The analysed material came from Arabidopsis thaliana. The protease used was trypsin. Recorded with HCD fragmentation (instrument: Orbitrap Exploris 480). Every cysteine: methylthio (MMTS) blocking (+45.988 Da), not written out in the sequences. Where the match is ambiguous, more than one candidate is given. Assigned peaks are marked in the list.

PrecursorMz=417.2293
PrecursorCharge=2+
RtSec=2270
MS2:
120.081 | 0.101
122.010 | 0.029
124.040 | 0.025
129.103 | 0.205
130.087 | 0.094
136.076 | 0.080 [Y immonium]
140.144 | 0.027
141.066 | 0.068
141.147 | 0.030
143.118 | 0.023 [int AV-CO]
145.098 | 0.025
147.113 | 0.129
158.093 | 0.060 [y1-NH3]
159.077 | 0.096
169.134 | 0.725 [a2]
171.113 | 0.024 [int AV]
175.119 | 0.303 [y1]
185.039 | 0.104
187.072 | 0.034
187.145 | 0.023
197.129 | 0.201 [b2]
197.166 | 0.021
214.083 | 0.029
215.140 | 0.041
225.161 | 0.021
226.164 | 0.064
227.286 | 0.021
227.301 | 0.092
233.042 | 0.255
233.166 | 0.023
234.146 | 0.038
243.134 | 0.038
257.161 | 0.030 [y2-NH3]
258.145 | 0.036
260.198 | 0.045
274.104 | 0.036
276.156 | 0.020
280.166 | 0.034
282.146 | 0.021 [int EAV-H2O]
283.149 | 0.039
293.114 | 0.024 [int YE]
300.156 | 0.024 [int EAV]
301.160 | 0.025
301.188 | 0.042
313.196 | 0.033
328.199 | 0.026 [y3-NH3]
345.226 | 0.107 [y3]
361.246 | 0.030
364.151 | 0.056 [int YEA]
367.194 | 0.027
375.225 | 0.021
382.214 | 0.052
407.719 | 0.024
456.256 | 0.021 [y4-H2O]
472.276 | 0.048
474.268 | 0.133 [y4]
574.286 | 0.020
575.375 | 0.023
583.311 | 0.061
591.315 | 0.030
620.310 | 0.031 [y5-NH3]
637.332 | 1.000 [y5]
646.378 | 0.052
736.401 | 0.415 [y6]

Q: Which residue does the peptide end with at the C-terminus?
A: Arginine [R].

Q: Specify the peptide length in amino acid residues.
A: 7 amino acid residues.

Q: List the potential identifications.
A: PVYEAVR
Match probability: 99%

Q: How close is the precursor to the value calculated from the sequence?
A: Theoretical m/z = 417.2294, thus error = -0.3 ppm.

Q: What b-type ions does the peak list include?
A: b2.